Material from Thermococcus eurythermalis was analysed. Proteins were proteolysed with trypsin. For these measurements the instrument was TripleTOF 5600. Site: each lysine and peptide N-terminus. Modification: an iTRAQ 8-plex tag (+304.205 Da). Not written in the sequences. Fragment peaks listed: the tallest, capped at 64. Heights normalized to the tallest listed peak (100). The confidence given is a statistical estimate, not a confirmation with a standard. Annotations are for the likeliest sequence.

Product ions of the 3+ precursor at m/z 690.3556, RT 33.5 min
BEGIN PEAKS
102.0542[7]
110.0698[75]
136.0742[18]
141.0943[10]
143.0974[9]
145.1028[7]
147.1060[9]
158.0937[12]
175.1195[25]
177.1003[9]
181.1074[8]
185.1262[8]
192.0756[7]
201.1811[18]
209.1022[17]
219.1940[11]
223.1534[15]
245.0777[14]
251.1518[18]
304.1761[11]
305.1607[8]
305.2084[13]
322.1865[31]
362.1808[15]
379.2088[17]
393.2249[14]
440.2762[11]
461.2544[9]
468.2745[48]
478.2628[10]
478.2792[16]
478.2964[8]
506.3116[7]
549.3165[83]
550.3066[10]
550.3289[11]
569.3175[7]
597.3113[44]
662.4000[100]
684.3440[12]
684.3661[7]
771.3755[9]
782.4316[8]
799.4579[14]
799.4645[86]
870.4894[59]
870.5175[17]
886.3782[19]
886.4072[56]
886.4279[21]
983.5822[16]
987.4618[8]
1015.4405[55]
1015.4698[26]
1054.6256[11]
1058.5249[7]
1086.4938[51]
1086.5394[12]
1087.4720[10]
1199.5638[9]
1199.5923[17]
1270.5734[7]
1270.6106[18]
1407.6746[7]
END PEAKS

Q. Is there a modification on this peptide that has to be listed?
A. Nope.

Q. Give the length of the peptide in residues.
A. 16 amino acid residues.

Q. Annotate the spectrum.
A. {"662.4000": "y6", "549.3165": "y5", "110.0698": "imm. H", "870.4894": "y8", "886.4072": "b5", "1015.4405": "b6", "1086.4938": "b7", "468.2745": "b1", "597.3113": "b2", "322.1865": "y2", "175.1195": "y1", "1270.6106": "b9", "136.0742": "imm. Y", "251.1518": "int HL", "379.2088": "y3", "209.1022": "int AH", "478.2792": "y4", "983.5822": "y9", "223.1534": "int HL-CO", "362.1808": "y3-NH3", "245.0777": "int DE", "799.4579": "y7", "393.2249": "int ALAH", "684.3440": "b3", "158.0937": "y1-NH3", "1054.6256": "y10", "304.1761": "y2-H2O", "440.2762": "a1", "1199.5638": "b8", "771.3755": "b4", "461.2544": "y4-NH3", "987.4618": "a6", "181.1074": "int AH-CO", "782.4316": "y7-NH3", "305.1607": "y2-NH3", "102.0542": "imm. E", "684.3661": "y13-H2O++", "569.3175": "a2", "1407.6746": "b10"}

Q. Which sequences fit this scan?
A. {"YESSDEALAHLAVGFR": 0.99}

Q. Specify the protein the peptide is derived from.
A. phosphopyruvate hydratase (TEU_05310, A0A097QTL1), residues 291 to 306.

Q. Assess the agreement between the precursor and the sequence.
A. By calculation the m/z is 690.3584, which means an error of -4.0 ppm.